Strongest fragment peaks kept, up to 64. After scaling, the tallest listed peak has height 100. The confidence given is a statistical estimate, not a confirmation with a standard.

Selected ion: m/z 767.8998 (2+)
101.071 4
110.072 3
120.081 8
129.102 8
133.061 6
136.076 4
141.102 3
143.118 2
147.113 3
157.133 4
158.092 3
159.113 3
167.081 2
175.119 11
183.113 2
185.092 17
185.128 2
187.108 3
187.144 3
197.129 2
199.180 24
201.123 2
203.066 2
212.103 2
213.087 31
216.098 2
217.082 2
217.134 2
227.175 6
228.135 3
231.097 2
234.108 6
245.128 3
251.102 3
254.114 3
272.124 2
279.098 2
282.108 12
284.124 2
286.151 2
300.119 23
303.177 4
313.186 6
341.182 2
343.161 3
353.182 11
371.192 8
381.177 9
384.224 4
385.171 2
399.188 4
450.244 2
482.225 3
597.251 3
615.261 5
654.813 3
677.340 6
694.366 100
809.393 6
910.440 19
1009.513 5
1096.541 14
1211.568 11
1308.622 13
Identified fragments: 175.119 is y1 +R | 303.177 is y2 +Q | 450.244 is y3 +F | 694.366 is y5 +PF | 809.393 is y6 +D | 910.440 is y7 +T | 1009.513 is y8 +V | 1096.541 is y9 +S | 1211.568 is y10 +D | 1308.622 is y11 +P | 654.813 is y11++ | 227.175 is b2 +II | 158.092 is y1-NH3 | 286.151 is y2-NH3 | 677.340 is y5-NH3 | 199.180 is a2 | 159.113 is int. SV-CO | 183.113 is int. VT-H2O | 185.092 is int. PD-CO | 187.108 is int. SV | 201.123 is int. VT | 203.066 is int. DS | 213.087 is int. PD | 217.082 is int. TD | 217.134 is int. PF-CO | 245.128 is int. PF | 282.108 is int. PDS-H2O | 300.119 is int. PDS | 399.188 is int. PDSV | 615.261 is int. PDSVTD | 101.071 is Imm-Q | 120.081 is Imm-F
Best candidate: IIPDSVTDPFFQR, probability 99%
PTMs: none
Elemental formula: C71H107N17O21
Mass error: +1.5 ppm
Share of listed intensity explained: 75%

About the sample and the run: Sample origin: Synechococcus elongatus PCC 7942 = FACHB-805. Enzymatic digestion was performed using trypsin. Instrument = Q Exactive.